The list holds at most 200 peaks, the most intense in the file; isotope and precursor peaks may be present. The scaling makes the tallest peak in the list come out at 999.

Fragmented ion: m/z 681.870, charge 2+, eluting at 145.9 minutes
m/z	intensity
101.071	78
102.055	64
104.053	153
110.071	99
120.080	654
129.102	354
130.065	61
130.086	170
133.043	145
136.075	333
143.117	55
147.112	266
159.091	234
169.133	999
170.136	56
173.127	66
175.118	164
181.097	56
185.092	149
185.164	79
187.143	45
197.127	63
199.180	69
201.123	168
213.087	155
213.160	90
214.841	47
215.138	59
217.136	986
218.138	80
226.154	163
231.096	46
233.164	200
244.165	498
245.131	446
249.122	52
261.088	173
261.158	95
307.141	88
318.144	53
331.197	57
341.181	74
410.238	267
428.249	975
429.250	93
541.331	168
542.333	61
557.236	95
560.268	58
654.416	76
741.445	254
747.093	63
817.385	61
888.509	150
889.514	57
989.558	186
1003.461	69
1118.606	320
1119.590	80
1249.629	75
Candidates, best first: none found
Observed mass: 1361.725 Da

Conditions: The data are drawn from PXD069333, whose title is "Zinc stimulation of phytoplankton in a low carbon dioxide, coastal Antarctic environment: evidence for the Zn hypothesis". Sample conditions: organism: marine phytoplankton community (marine metagenome); material: seawater particulate biomass on GFF filter; setting: coastal Antarctic surface ocean, shipboard incubation; treatment: zinc. The sample was digested using trypsin. Mass spectrometer: Orbitrap Fusion.